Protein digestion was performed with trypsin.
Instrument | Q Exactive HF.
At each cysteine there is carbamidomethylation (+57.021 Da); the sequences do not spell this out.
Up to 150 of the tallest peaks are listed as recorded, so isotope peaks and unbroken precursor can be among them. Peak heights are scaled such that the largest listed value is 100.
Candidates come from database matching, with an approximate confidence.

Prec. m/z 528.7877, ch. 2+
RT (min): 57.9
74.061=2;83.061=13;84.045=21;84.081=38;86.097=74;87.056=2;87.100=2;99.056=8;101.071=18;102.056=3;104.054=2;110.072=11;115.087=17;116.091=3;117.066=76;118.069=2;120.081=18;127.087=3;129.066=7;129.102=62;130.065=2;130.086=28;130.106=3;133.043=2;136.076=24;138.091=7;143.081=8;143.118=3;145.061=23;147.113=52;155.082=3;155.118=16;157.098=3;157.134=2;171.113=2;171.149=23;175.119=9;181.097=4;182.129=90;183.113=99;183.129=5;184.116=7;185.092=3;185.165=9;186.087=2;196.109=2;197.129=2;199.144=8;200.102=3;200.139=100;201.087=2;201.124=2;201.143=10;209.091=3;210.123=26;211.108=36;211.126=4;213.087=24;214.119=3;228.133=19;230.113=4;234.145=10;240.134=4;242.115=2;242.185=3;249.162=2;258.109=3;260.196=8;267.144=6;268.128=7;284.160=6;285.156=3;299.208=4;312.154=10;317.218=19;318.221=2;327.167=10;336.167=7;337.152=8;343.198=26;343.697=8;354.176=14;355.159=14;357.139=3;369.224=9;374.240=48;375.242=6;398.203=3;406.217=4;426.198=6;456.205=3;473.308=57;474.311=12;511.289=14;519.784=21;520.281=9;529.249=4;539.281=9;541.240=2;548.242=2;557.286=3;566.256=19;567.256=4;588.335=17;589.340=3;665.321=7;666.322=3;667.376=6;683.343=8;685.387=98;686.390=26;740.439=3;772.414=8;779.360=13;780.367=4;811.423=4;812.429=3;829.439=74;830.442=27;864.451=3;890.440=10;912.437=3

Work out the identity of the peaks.
200.14 -> a2 | 685.39 -> y7 | 117.07 -> internal-GS-28 | 829.44 -> y9 | 86.10 -> Imm-L/I | 129.10 -> y1-18 | 473.31 -> y5 | 147.11 -> y1 | 374.24 -> y4 | 84.08 -> Imm-K-17 | 211.11 -> b2-17 | 130.09 -> y1-17 | 830.44 -> y9 M+1 | 343.20 -> y7^2+ | 210.12 -> b2-18 | 686.39 -> y7 M+1 | 213.09 -> internal-PD | 145.06 -> internal-GS | 84.05 -> Imm-Q-17 | 519.78 -> p-18^2+ | 566.26 -> b6-18 | 228.13 -> b2 | 317.22 -> y3 | 101.07 -> a1 | 588.34 -> y6 | 355.16 -> b4-17 | 354.18 -> b4-18 | 474.31 -> y5 M+1 | 201.14 -> a2 M+1 | 312.15 -> internal-PDV | 539.28 -> internal-PDVGGL | 520.28 -> p-18^2+ M+1 | 260.20 -> y2 | 772.41 -> y8 | 343.70 -> y7^2+ M+1 | 268.13 -> b3-17 | 665.32 -> b7-18 | 375.24 -> y4 M+1 | 426.20 -> internal-PDVGG | 667.38 -> y7-18 | 267.14 -> b3-18 | 811.42 -> y9-18 | 406.22 -> y9-18^2+ | 299.21 -> y3-18 | 211.13 -> b2-18 M+1 | 567.26 -> b6-18 M+1 | 185.09 -> internal-SP | 143.12 -> internal-GL-28 | 589.34 -> y6 M+1 | 130.11 -> y1-18 M+1 | 285.16 -> b3 | 242.19 -> y2-18 | 812.43 -> y9-18 M+1 | 157.10 -> internal-VG | 214.12 -> internal-VGG | 357.14 -> internal-GSPD | 666.32 -> b7-18 M+1 | 118.07 -> internal-GS-28 M+1 | 242.12 -> internal-GSP | 318.22 -> y3 M+1 | 171.11 -> internal-GL | 87.10 -> Imm-L/I M+1

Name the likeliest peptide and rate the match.
* QVGSPDVGGLK (firm, 99%)

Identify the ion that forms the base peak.
That peak, m/z 200.139, is a2: the first 2 residues (QV), charge 1+, minus CO.

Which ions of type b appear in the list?
b2 and b3.

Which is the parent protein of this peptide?
Rhodanese domain-containing protein (LOC100784482, I1MKL0), residues 167 to 177; the same sequence is also encoded elsewhere (other genes: 1).

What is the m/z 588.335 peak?
m/z 588.335 is assigned as y6, that is, the last 6 residues (DVGGLK), charge 1+.